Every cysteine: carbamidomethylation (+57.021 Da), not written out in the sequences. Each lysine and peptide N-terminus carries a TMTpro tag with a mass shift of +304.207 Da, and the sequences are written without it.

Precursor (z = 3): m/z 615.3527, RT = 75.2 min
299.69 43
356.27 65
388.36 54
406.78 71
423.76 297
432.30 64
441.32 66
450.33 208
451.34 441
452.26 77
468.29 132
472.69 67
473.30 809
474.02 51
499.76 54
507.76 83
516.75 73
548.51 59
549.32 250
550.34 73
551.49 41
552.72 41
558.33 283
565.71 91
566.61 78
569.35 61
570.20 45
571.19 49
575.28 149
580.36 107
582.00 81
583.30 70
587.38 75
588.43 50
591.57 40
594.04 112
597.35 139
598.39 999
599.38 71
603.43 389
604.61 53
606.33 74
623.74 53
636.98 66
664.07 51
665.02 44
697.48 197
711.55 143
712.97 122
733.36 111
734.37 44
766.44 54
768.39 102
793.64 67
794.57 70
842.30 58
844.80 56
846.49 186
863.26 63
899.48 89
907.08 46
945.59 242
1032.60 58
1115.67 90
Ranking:
1. QANDLVSTLM(ox)K	99%
PTMs: oxidation on M10 | Cleavages seen: 7 of 10 | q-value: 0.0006 | Source protein: Unconventional myosin-Ie (MYO1E, Q12965) | Measured neutral mass: 1843.036 Da
Ion assignments: y2^2+ = 299.69, y3^2+ = 356.27, y4^2+ = 406.78, b5^2+ = 423.76, y5^2+ = 450.33, y1 = 451.34, y1 13C = 452.26, b6^2+ = 473.30, y6^2+ = 499.76, b7-18^2+ = 507.76, b8-18^2+ = 558.33, y2-18 = 580.36, y2 = 598.39, y2 13C = 599.38, b10^2+ or y10-18^2+ = 697.48, y3 = 711.55, b4 = 733.36, b4 13C = 734.37, y4-18 = 794.57, b5 = 846.49, y5 = 899.48, b6 = 945.59, b7 = 1032.60, b8-18 = 1115.67

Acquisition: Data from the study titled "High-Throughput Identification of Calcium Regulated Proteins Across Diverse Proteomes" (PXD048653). Taxon: Homo sapiens. Proteolysis was carried out with trypsin. Spectra were recorded on Orbitrap Eclipse using CID fragmentation. Fragment m/z values are accurate only to about 0.5.